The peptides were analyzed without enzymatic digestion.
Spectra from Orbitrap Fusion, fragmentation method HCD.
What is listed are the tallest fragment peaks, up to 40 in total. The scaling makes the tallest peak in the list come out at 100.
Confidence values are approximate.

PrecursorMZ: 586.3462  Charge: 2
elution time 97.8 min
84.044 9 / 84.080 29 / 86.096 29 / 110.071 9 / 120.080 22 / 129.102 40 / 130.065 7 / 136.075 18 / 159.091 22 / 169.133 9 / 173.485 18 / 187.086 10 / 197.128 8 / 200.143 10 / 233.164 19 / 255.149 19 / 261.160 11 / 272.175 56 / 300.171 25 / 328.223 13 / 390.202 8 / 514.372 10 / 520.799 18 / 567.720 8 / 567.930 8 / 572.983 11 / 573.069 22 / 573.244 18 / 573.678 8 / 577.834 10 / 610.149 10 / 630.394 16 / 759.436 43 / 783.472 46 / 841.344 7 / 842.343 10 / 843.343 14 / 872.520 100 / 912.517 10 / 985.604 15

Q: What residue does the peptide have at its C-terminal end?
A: L/I, that is, leucine or isoleucine.

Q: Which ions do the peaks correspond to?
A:
630.394 y5
759.436 y6
872.520 y7
985.604 y8
300.171 b2
520.799 b8²⁺
272.175 a2
577.834 precursor-NH3²⁺
84.044 Imm-E-H2O
86.096 Imm-L/I
159.091 Imm-W

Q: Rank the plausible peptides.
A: {"WILEQLTRL": 0.99}

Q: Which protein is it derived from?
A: Protein phosphatase 1 regulatory subunit 14B (PPP1R14B, Q96C90), residues 74 to 82.

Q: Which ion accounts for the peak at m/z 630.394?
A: At m/z 630.394: y5, corresponding to the last 5 residues (QLTRL), charge 1+.

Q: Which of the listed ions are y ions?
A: y5, y6, y7 and y8.